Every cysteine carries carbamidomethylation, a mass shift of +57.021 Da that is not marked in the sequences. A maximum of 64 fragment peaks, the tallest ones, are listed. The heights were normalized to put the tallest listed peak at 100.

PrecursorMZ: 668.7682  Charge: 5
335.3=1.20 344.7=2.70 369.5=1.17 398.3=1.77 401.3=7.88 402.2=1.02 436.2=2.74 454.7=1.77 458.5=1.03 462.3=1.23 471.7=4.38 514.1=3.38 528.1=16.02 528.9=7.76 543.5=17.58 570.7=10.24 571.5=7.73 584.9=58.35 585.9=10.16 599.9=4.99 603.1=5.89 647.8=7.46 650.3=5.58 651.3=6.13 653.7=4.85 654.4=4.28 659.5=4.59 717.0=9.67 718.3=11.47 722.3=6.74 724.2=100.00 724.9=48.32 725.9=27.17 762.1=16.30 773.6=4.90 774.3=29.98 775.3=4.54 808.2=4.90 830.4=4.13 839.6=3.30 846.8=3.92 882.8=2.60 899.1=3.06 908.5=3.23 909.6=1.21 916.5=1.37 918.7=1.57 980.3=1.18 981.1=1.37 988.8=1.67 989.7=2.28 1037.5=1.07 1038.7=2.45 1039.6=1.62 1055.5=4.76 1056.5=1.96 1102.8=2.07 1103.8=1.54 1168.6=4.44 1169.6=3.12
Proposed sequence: LK[+6.0201]ER[+6.0201]EEFLIPIYHQVAVQFADLHDTPGR[+6.0201]
Conf.: confident
Other contenders: none
Mods: a heavy SILAC label on K2, a heavy SILAC label on R4 and a heavy SILAC label on R28
Molecular formula: C134[13C]18H233N41O43
Theoretical neutral mass: 3338.7910 Da
Peak identities:
- 724.2: y19 3+
- 762.1: y20 3+
- 718.3: y19-H2O 3+
- 717.0: y13 2+
- 401.3: y7 2+
- 651.3: b5-NH3
- 650.3: b5-H2O
- 830.4: y15 2+
- 899.1: y16 2+
- 436.2: y4
- 344.7: y6 2+

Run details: Species of origin: Homo sapiens. SILAC-labelled 293T cells transfected with tagged constructs; streptavidin affinity purification; pooled samples on SDS-PAGE, in-gel trypsin digestion; nanoLC C18 reversed phase, Orbitrap Velos Pro, data-dependent Top20 CID. The sample: strain: 293T; material: cell lysate; extract: streptavidin affinity purification. Protein digestion was performed with trypsin. MS/MS acquired on LTQ Orbitrap Velos. Fragment m/z values are accurate only to about 0.5.